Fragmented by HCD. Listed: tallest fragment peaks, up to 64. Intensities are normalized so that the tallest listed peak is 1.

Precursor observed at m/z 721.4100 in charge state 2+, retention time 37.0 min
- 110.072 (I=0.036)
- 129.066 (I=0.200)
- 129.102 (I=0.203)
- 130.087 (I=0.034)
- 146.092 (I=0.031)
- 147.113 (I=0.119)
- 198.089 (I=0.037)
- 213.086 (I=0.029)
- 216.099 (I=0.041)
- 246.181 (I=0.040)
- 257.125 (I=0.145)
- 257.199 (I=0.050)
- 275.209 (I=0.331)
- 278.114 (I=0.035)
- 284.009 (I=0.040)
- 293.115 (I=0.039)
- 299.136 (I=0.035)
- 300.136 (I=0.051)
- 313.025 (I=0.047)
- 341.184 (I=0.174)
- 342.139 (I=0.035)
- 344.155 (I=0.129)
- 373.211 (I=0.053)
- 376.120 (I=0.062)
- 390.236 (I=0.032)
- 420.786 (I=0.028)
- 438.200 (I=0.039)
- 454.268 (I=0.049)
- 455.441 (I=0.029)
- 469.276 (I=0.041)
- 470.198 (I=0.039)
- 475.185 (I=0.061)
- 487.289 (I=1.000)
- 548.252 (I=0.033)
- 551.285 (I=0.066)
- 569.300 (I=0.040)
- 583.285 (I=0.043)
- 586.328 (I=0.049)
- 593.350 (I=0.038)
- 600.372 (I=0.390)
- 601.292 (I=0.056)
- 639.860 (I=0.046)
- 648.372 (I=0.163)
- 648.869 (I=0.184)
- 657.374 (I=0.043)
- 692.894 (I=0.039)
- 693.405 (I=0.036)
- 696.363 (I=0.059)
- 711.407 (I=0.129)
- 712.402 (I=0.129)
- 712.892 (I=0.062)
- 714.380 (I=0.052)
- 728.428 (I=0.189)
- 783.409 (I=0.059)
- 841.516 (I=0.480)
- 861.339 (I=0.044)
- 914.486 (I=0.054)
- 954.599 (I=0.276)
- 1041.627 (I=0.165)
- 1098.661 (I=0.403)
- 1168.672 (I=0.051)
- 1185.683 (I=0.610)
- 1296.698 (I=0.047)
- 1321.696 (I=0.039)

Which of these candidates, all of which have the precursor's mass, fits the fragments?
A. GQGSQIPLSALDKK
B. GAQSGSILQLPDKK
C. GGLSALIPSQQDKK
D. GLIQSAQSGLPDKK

The peptide is GAQSGSILQLPDKK (B). In terms of matched b and y ions, the counts are 4 for A, 19 for B, 4 for C and 6 for D.

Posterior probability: 0.99
What each peak is:
b2 129.07
y1-H2O 129.10
y1-NH3 130.09
y1 147.11
internal QS-H2O 198.09
internal PD 213.09
internal QS 216.10
b3 257.13
y2-H2O 257.20
y2 275.21
internal PDK 341.18
b4 344.16
y3-NH3 373.21
y3 390.24
internal LPDK 454.27
y4-H2O 469.28
b6-H2O 470.20
y4 487.29
b7-H2O 583.29
y11^2 593.35
y5 600.37
b7 601.29
y12-H2O^2 648.37
y12-NH3^2 648.87
y12^2 657.37
y13^2 692.89
b8-H2O 696.36
y6-NH3 711.41
precursor-H2O^2 712.40
precursor-NH3^2 712.89
b8 714.38
y6 728.43
y7 841.52
y8 954.60
y9 1041.63
y10 1098.66
y11 1185.68